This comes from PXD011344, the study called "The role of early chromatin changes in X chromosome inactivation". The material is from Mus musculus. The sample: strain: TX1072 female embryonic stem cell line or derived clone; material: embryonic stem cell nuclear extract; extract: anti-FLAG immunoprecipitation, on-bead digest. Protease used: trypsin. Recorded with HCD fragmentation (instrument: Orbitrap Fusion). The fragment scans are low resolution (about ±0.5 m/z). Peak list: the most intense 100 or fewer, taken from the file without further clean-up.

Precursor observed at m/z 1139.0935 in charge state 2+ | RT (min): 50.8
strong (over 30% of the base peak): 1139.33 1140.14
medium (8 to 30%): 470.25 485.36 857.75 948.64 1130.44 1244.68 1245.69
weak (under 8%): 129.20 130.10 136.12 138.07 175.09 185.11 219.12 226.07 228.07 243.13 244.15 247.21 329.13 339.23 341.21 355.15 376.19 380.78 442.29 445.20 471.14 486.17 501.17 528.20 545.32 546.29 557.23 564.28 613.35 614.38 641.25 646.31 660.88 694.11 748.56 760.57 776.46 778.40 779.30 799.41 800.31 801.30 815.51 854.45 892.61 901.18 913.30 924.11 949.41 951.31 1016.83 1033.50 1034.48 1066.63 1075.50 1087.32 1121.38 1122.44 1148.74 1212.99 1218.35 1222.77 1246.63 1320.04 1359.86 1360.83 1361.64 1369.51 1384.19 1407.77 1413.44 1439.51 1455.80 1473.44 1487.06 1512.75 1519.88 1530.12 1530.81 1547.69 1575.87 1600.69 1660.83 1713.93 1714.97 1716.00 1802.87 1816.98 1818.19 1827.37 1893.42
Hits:
1. FVETSPSGLDPNASVYQPLKK 0.99
PTMs: none; Error: +1.6 ppm; Bond coverage: 10 of 20; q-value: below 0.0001; Protein match: Macoilin (Maco1, Q7TQE6); Protein positions: 644-664; Organism: Mus musculus
Marked peaks: y4 = 485.36, y5 = 613.35, y6 = 776.46, y11 = 1244.68, y12 = 1359.86, y16 = 1713.93, y16++ = 857.75, y17++ = 901.18, y18++ = 951.31, b2 = 247.21, b3 = 376.19, b5 = 564.28, b7 = 748.56, y1-H2O = 129.20, y13-NH3 = 1455.80, y14-NH3 = 1512.75, b5-H2O = 546.29, a2 = 219.12, Imm-Y = 136.12, y4 iso1 = 486.17, y11 iso1 = 1245.69, y12 iso1 = 1360.83, y16 iso1 = 1714.97